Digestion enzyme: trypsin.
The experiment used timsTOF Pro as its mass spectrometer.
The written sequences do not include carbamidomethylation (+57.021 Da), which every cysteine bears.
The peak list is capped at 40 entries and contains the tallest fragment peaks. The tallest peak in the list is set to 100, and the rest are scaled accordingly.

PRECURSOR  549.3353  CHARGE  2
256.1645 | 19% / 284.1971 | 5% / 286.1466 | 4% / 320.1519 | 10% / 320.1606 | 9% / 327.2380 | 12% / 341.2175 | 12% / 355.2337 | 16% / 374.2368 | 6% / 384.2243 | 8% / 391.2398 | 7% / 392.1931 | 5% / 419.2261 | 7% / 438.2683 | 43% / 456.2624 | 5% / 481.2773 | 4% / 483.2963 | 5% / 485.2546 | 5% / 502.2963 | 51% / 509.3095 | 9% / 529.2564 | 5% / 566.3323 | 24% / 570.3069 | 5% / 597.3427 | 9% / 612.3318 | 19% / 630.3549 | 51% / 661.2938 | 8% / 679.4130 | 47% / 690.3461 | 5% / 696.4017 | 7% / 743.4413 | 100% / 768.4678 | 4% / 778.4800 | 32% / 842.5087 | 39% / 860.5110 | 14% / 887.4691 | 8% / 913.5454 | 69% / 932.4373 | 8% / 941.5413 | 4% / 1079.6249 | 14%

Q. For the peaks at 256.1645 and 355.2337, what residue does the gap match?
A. The spacing comes out at 99.0692. That corresponds to valine (V), residue mass 99.0684.

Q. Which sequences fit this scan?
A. AIAVLQAGGVAK - 99%

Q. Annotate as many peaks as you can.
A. 256.1645 (b3); 284.1971 (internal IAV); 327.2380 (a4); 355.2337 (b4); 374.2368 (y4); 502.2963 (y6); 630.3549 (y7); 743.4413 (y8); 842.5087 (y9); 913.5454 (y10)
Likely interfering peptide: GVYVLGAPPPK/2 at m/z 549.32, with 320.1606 (b3); 341.2175 (y3); 419.2261 (b4); 438.2683 (y4); 509.3095 (y5); 566.3323 (y6); 679.4130 (y7); 778.4800 (y8); 941.5413 (y9)